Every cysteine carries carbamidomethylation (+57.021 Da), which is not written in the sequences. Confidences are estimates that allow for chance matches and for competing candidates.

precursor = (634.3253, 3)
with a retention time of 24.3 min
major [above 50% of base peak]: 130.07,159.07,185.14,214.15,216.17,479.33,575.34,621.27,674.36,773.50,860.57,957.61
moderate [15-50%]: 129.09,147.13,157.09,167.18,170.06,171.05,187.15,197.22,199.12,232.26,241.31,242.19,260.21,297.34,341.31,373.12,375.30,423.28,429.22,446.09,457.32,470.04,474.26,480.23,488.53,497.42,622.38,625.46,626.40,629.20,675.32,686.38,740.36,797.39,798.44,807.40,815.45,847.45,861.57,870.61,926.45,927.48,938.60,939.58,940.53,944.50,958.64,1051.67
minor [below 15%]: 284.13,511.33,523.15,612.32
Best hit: QIVSNSGEEPSVVTNNVK, 0.99
PTMs: none
Chemical formula: C79H133N23O31
Precursor mass error: +0.2 ppm
Intensity explained: 50%
Cleavages seen: 11 of 17
Order not fixed by the main ion series: Q1-I2, S4-G7, N15-V17
Annotated peaks: 674.36 is y(6), 957.61 is y(9), 575.34 is y(5), 773.50 is y(7), 860.57 is y(8), 479.33 is y(9)^2+, 130.07 is y(1)-17, 214.15 is a(2), 129.09 is y(1)-18, 147.13 is y(1), 474.26 is y(4), 242.19 is b(2), 958.64 is y(9) M+1, 675.32 is y(6) M+1, 939.58 is y(9)-18, 686.38 is b(7), 926.45 is b(9)-18, 797.39 is b(8)-18, 341.31 is b(3), 944.50 is b(9), 861.57 is y(8) M+1, 940.53 is y(9)-18 M+1, 815.45 is b(8), 457.32 is y(4)-17, 612.32 is b(6)-17

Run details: This sample is of Buchnera aphidicola str. APS (Acyrthosiphon pisum) origin. Sample conditions: strain: APS (symbiont of Acyrthosiphon pisum); material: Buchnera cells isolated from pea aphids; host: Acyrthosiphon pisum line LSR1, 4th instar. Protease for the digest: trypsin. The measurements were made on Orbitrap Fusion. Fragment m/z values are accurate only to about 0.5.